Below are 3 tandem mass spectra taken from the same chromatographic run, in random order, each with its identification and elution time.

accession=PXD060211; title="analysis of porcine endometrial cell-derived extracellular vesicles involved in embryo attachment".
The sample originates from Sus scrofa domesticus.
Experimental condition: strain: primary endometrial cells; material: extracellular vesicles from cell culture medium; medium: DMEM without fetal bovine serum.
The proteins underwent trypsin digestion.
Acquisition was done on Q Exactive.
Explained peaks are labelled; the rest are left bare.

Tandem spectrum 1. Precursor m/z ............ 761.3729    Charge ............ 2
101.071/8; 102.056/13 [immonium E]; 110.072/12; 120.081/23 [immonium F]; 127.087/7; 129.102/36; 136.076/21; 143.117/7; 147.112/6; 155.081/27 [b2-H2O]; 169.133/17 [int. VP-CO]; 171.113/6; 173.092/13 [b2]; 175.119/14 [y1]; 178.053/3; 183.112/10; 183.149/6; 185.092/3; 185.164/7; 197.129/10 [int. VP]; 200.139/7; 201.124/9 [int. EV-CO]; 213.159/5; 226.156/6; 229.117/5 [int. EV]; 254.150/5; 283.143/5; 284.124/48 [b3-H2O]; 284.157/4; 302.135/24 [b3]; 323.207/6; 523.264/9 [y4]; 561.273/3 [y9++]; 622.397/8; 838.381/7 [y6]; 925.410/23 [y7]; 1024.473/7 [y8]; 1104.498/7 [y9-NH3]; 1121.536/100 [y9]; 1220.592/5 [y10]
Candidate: ATEVPVSWESFNR 99%
RT (min): 65.4

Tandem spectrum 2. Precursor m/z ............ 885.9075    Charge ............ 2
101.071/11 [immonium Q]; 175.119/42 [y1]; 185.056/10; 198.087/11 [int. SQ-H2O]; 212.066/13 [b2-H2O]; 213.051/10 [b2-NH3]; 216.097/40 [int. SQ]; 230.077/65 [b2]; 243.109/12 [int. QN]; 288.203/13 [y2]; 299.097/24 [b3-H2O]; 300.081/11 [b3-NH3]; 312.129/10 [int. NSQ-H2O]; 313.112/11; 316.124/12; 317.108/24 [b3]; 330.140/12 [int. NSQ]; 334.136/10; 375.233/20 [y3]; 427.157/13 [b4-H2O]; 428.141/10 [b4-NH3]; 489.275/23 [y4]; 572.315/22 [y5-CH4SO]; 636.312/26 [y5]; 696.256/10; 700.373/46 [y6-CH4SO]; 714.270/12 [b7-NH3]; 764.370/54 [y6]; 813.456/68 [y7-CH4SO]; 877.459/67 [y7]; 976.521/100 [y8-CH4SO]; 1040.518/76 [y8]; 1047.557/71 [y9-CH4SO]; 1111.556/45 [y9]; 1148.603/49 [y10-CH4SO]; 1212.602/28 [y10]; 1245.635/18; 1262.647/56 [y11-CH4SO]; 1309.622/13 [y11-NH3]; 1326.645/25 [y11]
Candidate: DNSQNTAYLQM[+15.9949]NSLR 99%
RT (min): 44.9

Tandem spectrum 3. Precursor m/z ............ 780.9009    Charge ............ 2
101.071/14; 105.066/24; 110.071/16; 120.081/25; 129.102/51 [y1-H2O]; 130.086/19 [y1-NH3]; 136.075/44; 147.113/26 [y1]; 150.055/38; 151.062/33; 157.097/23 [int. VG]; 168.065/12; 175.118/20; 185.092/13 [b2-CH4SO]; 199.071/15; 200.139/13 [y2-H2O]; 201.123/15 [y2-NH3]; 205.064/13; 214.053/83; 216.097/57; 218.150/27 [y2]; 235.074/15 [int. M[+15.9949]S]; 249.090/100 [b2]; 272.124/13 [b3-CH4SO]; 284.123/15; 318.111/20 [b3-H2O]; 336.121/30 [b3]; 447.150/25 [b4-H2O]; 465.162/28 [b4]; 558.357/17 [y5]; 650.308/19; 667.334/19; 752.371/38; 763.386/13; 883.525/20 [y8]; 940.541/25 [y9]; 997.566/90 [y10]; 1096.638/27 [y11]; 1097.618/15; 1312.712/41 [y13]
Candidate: TM[+15.9949]SEVGGPVENLIAK 99%
RT (min): 57.6